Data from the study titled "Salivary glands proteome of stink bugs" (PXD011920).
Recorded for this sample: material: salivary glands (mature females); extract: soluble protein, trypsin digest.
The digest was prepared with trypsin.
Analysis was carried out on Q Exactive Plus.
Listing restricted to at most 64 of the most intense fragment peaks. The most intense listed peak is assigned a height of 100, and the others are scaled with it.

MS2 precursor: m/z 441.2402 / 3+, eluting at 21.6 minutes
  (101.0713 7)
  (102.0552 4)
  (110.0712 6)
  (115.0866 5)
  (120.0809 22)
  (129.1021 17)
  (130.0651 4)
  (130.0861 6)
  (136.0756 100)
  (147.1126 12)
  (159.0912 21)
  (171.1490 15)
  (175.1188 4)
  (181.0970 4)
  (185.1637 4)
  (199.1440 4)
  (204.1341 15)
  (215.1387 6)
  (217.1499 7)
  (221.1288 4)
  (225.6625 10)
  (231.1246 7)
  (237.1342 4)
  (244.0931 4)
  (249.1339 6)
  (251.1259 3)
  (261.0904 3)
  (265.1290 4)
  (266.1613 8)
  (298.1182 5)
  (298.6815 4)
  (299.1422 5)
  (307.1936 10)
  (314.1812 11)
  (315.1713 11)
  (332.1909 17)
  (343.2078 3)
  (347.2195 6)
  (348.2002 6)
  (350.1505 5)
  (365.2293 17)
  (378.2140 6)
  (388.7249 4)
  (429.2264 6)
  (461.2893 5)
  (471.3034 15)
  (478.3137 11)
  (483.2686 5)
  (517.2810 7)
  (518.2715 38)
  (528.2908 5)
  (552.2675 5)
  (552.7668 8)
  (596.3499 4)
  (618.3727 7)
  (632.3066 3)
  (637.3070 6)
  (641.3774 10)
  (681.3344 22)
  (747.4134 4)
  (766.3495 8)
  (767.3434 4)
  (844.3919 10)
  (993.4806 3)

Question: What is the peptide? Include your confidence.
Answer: {"KHVIYYWQGK": 0.99}

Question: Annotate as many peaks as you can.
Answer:
101.0713  Imm-Q
110.0712  Imm-H
129.1021  y1-H2O
130.0861  y1-NH3
136.0756  Imm-Y
147.1126  y1
159.0912  Imm-W
204.1341  y2
237.1342  HV internal
249.1339  b2-NH3
251.1259  y4-NH3++
266.1613  b2
314.1812  y3-H2O
332.1909  y3
347.2195  b3-H2O
348.2002  b3-NH3
350.1505  YW internal
365.2293  b3
461.2893  b4-NH3
478.3137  b4
518.2715  y4
641.3774  b5
681.3344  y5
844.3919  y6

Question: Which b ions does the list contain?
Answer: b2, b3, b4 and b5.

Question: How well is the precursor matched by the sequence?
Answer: Referenced to the computed m/z of 441.2399, the error is +0.7 ppm.